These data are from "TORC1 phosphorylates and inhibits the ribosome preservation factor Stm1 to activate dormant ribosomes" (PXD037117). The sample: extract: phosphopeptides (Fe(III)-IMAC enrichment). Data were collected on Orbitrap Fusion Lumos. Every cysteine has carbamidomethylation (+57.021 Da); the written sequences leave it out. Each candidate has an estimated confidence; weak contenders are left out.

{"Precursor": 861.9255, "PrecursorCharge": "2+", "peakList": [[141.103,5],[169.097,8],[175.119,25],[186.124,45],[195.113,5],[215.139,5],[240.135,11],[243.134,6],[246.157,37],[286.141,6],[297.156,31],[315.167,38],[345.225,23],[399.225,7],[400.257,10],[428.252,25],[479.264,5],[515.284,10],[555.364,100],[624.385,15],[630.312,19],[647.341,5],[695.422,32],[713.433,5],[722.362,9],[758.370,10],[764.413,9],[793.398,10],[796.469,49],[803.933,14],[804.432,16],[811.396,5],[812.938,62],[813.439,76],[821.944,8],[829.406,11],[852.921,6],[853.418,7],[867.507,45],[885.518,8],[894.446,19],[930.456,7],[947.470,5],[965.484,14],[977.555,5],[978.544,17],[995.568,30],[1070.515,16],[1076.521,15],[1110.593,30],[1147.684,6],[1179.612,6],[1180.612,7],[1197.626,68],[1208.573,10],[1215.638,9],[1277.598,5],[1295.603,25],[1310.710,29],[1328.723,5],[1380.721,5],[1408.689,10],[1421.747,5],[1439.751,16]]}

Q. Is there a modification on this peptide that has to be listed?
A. Yes, record phosphorylation on S11.

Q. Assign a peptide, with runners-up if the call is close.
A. GKELSDQATAS(ph)PIVAR [0.99]

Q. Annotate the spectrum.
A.
y5	555.36
precursor-H3PO4^2+ isotope	813.44
y12-H3PO4	1197.63
precursor-H3PO4^2+	812.94
y8-H3PO4	796.47
b2	186.12
y9-H3PO4	867.51
b3	315.17
y2	246.16
y7-H3PO4	695.42
b3-H2O	297.16
y10-H3PO4	995.57
y11-H3PO4	1110.59
y13-H3PO4	1310.71
b4	428.25
y12	1295.60
y1	175.12
y3	345.23
y8	894.45
b6	630.31
b11-H3PO4	1070.52
y14-H3PO4	1439.75
y6-H3PO4	624.39
y10-NH3	1076.52
y9	965.48
b8	829.41
a4	400.26
y7	793.40
y11	1208.57
b7	758.37
y13	1408.69
b5	515.28
y6	722.36
b2-NH3	169.10
precursor-NH3^2+	853.42
b9	930.46
EL internal	243.13
precursor-H2O^2+	852.92
b8-H2O	811.40
y12-H2O	1277.60
EL-CO internal	215.14
y9-H2O	947.47

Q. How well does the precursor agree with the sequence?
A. A theoretical m/z of 861.9247 puts the error at +0.9 ppm.

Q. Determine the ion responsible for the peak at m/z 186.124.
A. m/z: 186.124 | Ion: b2 | Description: the first 2 residues (GK), charge 1+

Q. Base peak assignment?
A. The signal at m/z 555.364 is annotated y5: the last 5 residues (PIVAR), charge 1+.